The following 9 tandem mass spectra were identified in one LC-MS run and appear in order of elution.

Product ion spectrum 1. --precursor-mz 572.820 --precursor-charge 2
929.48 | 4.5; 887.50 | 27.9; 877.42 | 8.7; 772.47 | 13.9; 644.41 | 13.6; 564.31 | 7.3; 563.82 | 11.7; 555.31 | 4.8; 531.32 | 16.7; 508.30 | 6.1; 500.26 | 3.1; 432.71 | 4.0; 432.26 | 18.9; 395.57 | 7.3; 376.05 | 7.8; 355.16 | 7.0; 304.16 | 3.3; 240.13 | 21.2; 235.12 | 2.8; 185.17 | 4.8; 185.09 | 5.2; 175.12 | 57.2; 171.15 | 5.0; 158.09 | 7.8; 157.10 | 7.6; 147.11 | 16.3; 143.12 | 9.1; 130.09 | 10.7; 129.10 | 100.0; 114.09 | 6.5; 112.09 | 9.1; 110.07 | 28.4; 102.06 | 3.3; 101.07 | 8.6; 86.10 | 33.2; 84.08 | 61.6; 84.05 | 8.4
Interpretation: EKDQLVKER 0.99
Chemical formula: C48H85N15O17
Peak assignments:
84.08: immonium K-NH3
175.12: y1
86.10: immonium L/I
887.50: y7
240.13: b2-H2O
432.26: y3
531.32: y4
772.47: y6
644.41: y5
563.82: prec-H2O++
112.09: immonium R-NH3
101.07: immonium Q
84.05: immonium E-H2O
158.09: y1-NH3
564.31: prec-NH3++
355.16: b3-H2O
508.30: y8++
102.06: a1
304.16: y2

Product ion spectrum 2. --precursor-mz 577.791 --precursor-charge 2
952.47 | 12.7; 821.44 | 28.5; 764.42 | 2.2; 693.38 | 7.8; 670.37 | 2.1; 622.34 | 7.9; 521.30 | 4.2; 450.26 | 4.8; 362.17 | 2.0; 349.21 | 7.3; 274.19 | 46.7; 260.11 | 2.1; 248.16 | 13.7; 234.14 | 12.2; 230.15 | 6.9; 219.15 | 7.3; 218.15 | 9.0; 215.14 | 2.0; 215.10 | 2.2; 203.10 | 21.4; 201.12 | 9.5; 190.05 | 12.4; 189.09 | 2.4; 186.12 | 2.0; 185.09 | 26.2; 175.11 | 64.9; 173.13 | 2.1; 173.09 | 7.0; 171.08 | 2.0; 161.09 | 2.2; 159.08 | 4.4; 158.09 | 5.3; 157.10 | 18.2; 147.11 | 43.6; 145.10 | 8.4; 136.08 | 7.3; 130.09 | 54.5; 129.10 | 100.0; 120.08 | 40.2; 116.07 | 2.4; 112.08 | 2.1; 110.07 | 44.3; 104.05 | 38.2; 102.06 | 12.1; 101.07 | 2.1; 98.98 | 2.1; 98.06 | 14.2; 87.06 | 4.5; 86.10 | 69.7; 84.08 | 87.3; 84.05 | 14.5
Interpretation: TTMGAATATTTK 0.99
Chemical formula: C46H83N13O19S
Peak assignments:
129.10: y1-H2O
84.08: immonium K-NH3
130.09: y1-NH3
147.11: y1
104.05: immonium M
821.44: y9
185.09: b2-H2O
203.10: b2
248.16: y2
952.47: y10
622.34: y6
693.38: y7
349.21: y3
230.15: y2-H2O
450.26: y4
521.30: y5
764.42: y8
260.11: internal MGA

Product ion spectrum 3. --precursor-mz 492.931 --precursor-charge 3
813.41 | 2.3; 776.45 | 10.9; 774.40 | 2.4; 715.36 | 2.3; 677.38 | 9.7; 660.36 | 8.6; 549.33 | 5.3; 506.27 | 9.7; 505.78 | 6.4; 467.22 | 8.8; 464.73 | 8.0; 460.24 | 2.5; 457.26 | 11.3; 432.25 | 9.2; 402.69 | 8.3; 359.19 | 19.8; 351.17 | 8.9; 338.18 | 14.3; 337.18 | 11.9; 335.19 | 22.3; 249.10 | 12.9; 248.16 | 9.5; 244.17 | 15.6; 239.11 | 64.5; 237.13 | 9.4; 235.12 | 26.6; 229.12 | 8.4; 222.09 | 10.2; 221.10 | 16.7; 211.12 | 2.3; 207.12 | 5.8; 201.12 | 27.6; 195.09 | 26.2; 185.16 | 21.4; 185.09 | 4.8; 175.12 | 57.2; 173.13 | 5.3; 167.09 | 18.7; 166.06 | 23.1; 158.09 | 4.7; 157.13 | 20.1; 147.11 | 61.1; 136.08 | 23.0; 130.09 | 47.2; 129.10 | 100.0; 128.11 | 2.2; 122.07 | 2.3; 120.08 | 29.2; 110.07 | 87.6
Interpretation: THVEPHVQTLSTK 0.99
Chemical formula: C64H105N19O21
Peak assignments:
129.10: y1-H2O
110.07: immonium H
239.11: b2
147.11: y1
130.09: y1-NH3
201.12: internal LS
235.12: internal PH
335.19: y3
221.10: b2-H2O
338.18: b3
457.26: y8++
776.45: y7
677.38: y6
248.16: y2
237.13: internal HV
351.17: b6++
467.22: b4
660.36: y6-NH3
229.12: internal VE
464.73: b8++
505.78: y9++
207.12: internal PH-CO
549.33: y5
173.13: internal LS-CO
211.12: a2

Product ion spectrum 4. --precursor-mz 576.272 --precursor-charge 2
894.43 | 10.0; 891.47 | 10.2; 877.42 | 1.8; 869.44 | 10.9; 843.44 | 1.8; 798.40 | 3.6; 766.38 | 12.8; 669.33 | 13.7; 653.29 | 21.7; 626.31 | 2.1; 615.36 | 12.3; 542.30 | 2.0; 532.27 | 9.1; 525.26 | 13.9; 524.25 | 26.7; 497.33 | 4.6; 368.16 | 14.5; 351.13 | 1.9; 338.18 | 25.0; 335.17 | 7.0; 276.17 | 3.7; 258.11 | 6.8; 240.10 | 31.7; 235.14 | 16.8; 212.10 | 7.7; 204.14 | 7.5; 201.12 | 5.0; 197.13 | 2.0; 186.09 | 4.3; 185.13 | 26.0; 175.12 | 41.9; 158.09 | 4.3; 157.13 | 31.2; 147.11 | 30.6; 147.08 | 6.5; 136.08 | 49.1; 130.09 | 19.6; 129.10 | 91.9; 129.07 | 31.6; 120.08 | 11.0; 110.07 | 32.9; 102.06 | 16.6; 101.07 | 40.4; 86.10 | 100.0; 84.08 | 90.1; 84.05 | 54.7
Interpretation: EQQLEGEYR 0.99
Chemical formula: C48H74N14O19
Peak assignments:
86.10: immonium L/I
84.05: immonium E-H2O
136.08: immonium Y
175.12: y1
101.07: immonium Q
240.10: b2-H2O
524.25: y4
338.18: y2
653.29: y5
102.06: a1
368.16: b3-H2O
766.38: y6
894.43: y7
258.11: b2
158.09: y1-NH3
877.42: y7-NH3

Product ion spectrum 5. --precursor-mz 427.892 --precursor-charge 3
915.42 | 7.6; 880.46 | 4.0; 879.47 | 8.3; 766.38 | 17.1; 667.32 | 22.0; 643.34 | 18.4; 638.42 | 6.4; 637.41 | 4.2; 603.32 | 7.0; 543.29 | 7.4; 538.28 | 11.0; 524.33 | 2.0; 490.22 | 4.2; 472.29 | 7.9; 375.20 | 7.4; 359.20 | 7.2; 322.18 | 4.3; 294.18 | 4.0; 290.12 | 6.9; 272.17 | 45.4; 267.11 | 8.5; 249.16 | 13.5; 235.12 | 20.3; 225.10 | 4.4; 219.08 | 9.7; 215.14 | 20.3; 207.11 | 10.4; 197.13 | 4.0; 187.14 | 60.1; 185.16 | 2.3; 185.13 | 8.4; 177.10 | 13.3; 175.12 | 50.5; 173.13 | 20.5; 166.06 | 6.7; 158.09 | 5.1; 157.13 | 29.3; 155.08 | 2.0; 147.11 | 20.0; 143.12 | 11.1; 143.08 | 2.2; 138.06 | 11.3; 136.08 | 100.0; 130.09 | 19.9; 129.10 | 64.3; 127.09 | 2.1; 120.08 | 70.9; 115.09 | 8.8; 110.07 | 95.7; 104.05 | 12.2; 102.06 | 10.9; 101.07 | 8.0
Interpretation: LAAM[+15.9949]LVEHEPR 0.99
Chemical formula: C55H92N16O17S
Peak assignments:
110.07: immonium H
175.12: y1
272.17: y2
157.13: a2
667.32: y5
766.38: y6
104.05: immonium M
538.28: y4
102.06: immonium E
185.13: b2
879.47: y7
290.12: internal AAM[+15.9949]
158.09: y1-NH3

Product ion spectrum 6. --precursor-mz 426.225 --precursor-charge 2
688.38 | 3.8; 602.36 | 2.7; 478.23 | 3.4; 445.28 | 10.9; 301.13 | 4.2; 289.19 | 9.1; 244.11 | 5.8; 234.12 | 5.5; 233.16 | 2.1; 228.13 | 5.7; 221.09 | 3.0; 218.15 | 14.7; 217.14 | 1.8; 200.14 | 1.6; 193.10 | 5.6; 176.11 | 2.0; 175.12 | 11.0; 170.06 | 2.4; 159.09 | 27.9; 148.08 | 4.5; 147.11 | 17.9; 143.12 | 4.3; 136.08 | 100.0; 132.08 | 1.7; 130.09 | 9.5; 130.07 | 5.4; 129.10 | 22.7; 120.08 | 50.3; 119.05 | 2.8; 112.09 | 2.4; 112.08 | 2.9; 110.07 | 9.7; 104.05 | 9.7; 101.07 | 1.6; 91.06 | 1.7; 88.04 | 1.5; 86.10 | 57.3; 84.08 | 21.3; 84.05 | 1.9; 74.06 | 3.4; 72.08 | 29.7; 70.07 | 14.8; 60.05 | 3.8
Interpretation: YGWGVAAK 0.99
Chemical formula: C41H58N10O10
Peak assignments:
136.08: immonium Y
72.08: immonium V
159.09: immonium W
129.10: y1-H2O
84.08: immonium K-NH3
147.11: y1
218.15: y2
445.28: y5
130.09: y1-NH3
289.19: y3
244.11: internal GW
228.13: internal GVA
193.10: a2
301.13: internal GWG
688.38: y7
221.09: b2
200.14: y2-H2O

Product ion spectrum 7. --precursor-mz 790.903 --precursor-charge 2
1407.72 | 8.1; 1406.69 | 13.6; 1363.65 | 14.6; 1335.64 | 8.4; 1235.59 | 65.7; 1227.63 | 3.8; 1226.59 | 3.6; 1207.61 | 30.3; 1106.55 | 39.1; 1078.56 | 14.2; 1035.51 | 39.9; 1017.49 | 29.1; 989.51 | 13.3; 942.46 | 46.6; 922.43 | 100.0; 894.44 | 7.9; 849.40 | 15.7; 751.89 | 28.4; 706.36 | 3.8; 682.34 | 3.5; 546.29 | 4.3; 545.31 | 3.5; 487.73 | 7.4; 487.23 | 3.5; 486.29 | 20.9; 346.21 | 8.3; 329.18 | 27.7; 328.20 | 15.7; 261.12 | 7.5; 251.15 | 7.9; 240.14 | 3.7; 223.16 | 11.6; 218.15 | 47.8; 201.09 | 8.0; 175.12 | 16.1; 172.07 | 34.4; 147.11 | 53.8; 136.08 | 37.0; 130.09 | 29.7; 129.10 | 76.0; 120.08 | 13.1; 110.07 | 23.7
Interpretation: GSYRELSEIAEQAK 0.99
Chemical formula: C67H109N19O25
Peak assignments:
922.43: b8
129.10: y1-H2O
1235.59: b11
147.11: y1
218.15: y2
1035.51: b9
1106.55: b10
136.08: immonium Y
130.09: y1-NH3
329.18: y3-NH3
328.20: y3-H2O
1363.65: b12
346.21: y3
201.09: internal AE
894.44: a8
546.29: y5
706.36: b6
682.34: b12++

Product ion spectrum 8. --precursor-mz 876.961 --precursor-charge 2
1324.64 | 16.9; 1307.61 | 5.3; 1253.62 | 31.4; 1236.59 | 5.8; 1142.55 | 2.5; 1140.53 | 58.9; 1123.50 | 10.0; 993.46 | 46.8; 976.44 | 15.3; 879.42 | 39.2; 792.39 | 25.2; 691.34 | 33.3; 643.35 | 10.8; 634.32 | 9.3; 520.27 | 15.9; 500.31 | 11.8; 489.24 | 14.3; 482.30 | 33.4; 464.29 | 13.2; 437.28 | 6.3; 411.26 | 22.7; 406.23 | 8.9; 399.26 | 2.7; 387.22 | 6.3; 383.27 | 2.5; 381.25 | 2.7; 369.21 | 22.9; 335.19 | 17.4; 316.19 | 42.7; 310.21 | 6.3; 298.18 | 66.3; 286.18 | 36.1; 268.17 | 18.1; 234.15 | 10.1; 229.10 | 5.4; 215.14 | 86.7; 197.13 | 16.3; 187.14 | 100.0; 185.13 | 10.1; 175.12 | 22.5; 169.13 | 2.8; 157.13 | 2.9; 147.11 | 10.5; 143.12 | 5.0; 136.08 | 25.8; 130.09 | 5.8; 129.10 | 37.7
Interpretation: TLTLALFNSTGNNATSK 0.99
Chemical formula: C75H125N21O27
Peak assignments:
187.14: a2
215.14: b2
298.18: b3-H2O
1140.53: y11
993.46: y10
316.19: b3
879.42: y9
129.10: y1-H2O
286.18: internal TLA
482.30: b5-H2O
691.34: y7
1253.62: y12
792.39: y8
411.26: b4-H2O
268.17: internal TLA-H2O
335.19: y3
1324.64: y13
197.13: b2-H2O
520.27: y5
976.44: y10-NH3
500.31: b5
147.11: y1
185.13: internal LA
234.15: y2
1123.50: y11-NH3
634.32: y6
406.23: y4
130.09: y1-NH3
1236.59: y12-NH3
1307.61: y13-NH3
157.13: internal LA-CO
399.26: internal LTLA

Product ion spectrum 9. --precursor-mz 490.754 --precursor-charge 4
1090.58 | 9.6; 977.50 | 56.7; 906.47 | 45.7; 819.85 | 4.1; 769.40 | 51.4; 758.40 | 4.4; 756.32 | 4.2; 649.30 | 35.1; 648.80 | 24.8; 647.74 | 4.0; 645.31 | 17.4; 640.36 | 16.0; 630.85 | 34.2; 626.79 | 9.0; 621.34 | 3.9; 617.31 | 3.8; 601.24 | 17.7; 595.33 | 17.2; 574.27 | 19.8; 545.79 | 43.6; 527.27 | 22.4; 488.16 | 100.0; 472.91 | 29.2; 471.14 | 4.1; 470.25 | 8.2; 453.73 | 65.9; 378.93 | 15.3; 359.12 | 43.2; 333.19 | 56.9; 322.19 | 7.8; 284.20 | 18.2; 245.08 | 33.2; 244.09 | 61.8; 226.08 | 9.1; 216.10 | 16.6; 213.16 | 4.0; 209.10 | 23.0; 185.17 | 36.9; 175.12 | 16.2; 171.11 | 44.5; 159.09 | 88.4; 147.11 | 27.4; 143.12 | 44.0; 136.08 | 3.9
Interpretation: NEDEIVAVIAHELGHWK 0.99
Chemical formula: C88H134N24O27
Peak assignments:
488.16: b4
159.09: immonium W
453.73: y7++
244.09: b2
333.19: y2
977.50: y8
769.40: y6
906.47: y7
171.11: internal VA
143.12: internal VA-CO
545.79: y9++
359.12: b3
185.17: internal IV-CO
630.85: y11++
245.08: internal ED
147.11: y1
209.10: internal AH
527.27: y4
284.20: internal IVA
601.24: b5
595.33: y10++
216.10: a2
640.36: y5
1090.58: y9
226.08: b2-H2O
470.25: y3
322.19: internal IAH
471.14: b4-NH3
213.16: internal IV

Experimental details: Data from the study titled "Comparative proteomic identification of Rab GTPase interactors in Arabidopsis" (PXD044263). Species sampled: Arabidopsis thaliana. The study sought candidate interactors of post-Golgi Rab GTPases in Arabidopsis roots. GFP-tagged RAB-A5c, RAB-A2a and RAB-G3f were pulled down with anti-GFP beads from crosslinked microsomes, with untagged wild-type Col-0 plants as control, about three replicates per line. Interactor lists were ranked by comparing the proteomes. The digest was prepared with trypsin. The instrument used was Q Exactive.